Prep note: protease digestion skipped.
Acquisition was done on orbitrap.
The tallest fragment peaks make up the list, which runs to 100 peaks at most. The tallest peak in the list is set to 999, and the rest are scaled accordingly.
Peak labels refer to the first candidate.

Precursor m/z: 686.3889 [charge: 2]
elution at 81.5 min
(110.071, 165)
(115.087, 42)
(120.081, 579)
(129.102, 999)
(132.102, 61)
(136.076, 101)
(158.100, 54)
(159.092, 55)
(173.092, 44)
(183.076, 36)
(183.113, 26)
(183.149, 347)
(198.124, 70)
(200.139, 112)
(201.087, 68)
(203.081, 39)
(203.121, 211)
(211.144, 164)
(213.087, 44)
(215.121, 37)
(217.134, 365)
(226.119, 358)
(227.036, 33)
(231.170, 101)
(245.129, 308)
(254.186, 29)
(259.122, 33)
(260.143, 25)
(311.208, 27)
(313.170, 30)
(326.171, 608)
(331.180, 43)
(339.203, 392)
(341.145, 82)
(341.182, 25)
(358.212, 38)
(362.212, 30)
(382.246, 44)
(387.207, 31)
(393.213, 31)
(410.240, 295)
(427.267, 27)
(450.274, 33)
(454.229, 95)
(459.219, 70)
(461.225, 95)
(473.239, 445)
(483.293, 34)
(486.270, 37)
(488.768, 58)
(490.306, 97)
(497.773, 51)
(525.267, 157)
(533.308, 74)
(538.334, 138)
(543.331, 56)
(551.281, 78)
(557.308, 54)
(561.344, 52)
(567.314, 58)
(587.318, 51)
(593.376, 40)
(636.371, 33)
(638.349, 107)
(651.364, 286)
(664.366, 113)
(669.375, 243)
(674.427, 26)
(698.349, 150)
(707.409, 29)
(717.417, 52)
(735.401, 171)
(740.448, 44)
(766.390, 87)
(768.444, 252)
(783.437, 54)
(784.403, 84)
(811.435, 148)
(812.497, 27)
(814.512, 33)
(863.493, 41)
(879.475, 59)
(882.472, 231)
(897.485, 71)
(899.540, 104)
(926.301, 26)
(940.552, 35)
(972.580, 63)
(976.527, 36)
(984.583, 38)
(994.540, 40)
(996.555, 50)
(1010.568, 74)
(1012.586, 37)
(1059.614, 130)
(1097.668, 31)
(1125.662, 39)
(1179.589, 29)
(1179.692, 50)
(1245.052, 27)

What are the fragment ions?
y1 = 132.102, y2 = 231.170, y3 = 362.212, y4 = 490.306, y5 = 561.344, y6 = 674.427, y8 = 899.540, y8(2+) = 450.274, b2 = 245.129, b3 = 358.212, b4 = 473.239, b6 = 698.349, b7 = 811.435, b8 = 882.472, b9 = 1010.568, y9-H2O = 996.555, a2 = 217.134, a7 = 783.437, internal-PLD = 326.171, internal-AKM = 331.180, internal-PQL = 339.203, internal-DPQ = 341.145, internal-PQLA = 410.240, internal-LDPQ = 454.229, internal-PQLAK = 538.334, internal-PLDPQ = 551.281, internal-PLDPQL = 664.366, internal-PQLAKM = 669.375, imm F = 120.081

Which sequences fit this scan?
FPLDPQLAKMVI, 0.99

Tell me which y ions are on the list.
y1, y2, y3, y4, y5, y6 and y8.

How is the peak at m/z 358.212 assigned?
That's b3 at m/z 358.212, in other words the first 3 residues (FPL), charge 1+.

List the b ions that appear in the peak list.
b2, b3, b4, b6, b7, b8 and b9.